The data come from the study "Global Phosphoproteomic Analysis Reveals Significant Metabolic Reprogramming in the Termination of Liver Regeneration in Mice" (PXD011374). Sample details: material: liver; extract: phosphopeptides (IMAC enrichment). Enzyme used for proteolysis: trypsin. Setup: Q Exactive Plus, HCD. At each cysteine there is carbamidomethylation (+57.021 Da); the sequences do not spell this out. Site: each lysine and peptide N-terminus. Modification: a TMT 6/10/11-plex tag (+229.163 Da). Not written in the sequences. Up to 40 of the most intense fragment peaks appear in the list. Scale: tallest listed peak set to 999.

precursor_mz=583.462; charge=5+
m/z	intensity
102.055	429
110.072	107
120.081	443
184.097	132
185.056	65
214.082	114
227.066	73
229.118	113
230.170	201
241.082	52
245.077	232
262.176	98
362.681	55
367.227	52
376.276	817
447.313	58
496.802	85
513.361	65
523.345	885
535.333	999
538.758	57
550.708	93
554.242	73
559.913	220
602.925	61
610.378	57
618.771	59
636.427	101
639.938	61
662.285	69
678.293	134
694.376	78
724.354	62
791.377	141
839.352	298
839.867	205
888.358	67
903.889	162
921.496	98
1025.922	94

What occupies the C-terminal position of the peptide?
Lysine, K.

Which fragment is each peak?
376.28 y1, 523.35 y2, 262.18 y2++, 636.43 y3, 367.23 b1, 724.35 b4, 362.68 b4++, 538.76 b7++, 618.77 b8++, 662.29 b9++, 888.36 b13++, 839.35 b13-H3PO4++, 903.89 b14-H3PO4++, 1025.92 b16-H3PO4++, 227.07 int(DE-H2O), 245.08 int(DE), 102.06 imm(E), 110.07 imm(H), 120.08 imm(F), 230.17 whole tag

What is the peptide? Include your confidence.
HNQDSQHCSLS[Phospho]GDEEDELFK
Match confidence: high, 90%
Also possible: HNQDSQHCS[Phospho]LSGDEEDELFK, very low, 10%
These differ only in where the modification sits.